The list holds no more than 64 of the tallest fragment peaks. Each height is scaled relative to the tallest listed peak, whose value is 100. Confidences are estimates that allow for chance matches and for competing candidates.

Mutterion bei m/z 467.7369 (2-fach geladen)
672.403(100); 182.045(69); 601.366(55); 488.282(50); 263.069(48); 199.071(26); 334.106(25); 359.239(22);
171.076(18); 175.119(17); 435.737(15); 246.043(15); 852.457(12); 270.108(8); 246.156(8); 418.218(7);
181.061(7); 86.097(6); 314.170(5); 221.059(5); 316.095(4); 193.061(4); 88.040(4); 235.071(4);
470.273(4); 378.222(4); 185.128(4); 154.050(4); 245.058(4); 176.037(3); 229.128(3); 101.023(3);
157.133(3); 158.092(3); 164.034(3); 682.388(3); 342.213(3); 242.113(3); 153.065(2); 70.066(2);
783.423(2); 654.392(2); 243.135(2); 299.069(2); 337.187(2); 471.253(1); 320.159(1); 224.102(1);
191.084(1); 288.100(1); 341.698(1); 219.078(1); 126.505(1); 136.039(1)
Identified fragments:
* 175.119 = y1 +R
* 246.156 = y2 +A
* 359.239 = y3 +L
* 488.282 = y4 +E
* 601.366 = y5 +L
* 672.403 = y6 +A
* 263.069 = b2 +DM[Oxidation]
* 334.106 = b3 +A
* 158.092 = y1-NH3
* 229.128 = y2-NH3
* 342.213 = y3-NH3
* 470.273 = y4-H2O
* 471.253 = y4-NH3
* 654.392 = y6-H2O
* 199.071 = b2-CH4SO
* 245.058 = b2-H2O
* 270.108 = b3-CH4SO
* 316.095 = b3-H2O
* 88.040 = a1
* 435.737 = p-CH4SO^2+
* 157.133 = internal AL-CO
* 185.128 = internal AL
* 191.084 = internal M[Oxidation]A-CO
* 219.078 = internal M[Oxidation]A
* 243.135 = internal LE
* 314.170 = internal ALE
* 86.097 = immonium L/I
Leading candidate: DM[Oxidation]ALELAR [confident]
Modified residues: oxidation on M2; Formula: C38H67N11O14S; Calculated mass: 933.4590 Da; Precursor mass error: +0.3 ppm; Share of listed intensity explained: 70%; Protein match: Putative trihydroxynaphthalene reductase (tih, A7DWM6); Location: 44-51; Protein's organism: Sordaria macrospora; Precursor neutral mass: 933.459 Da; Order not shown by the fragments: D1-M2

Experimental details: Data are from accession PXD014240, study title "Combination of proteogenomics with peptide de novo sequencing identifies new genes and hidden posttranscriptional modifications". The sample was sourced from Sordaria macrospora. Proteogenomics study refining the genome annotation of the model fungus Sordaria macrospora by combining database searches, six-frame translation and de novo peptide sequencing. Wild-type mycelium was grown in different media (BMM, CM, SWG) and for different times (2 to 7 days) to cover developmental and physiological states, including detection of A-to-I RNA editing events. Sample conditions: strain: R19027 (wild type); genotype: wild type; genome: PRJNA391581; material: mycelium; time: 7 days; medium: BMM liquid medium; method: trypsin digestion, pH 8. Digestion: trypsin.